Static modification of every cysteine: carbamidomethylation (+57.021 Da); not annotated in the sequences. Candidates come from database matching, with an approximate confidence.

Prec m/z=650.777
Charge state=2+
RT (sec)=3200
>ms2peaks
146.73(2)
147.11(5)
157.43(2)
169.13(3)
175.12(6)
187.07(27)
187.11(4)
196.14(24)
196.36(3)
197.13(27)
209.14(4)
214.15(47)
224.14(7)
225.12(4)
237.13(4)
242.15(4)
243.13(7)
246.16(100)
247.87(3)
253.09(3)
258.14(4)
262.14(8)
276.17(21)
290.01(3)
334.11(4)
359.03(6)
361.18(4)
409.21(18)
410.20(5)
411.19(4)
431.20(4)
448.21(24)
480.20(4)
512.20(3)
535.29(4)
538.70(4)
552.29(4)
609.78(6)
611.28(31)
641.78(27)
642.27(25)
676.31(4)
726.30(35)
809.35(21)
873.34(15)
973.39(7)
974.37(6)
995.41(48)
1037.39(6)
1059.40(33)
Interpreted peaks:
y_1 175.12
internal GE 187.07
a_2 214.15
b_2-18 224.14
b_2-17 225.12
b_2 242.15
y_2 246.16
internal GEM(ox) 334.11
y_3 361.18
b_4-18 410.20
b_4-17 411.19
y_4 448.21
y_5 611.28
parent-18^2 641.78
parent-17^2 642.27
y_6 726.30
y_7 873.34
y_9-64 995.41
b_9-18 1037.39
y_9 1059.40
Shortlist:
  QIGEM(ox)DYSDAR	secure
Formula: C52H81N15O22S
Intensity explained: 68%
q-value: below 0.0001
Protein: Uncharacterized protein (Bd1852, Q6MLZ9)
Location: 45-55
Species: Bdellovibrio bacteriovorus
Residues the ladder does not order: Q1-I2, G3-E4

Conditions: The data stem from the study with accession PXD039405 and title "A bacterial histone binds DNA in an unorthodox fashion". Conditions of this sample: organism: Bdellovibrio bacteriovorus; material: cells; extract: whole cell extract; method: Q Exactive, HCD, 120 min gradient. Protein digestion was performed with trypsin. Fragmentation mode: HCD.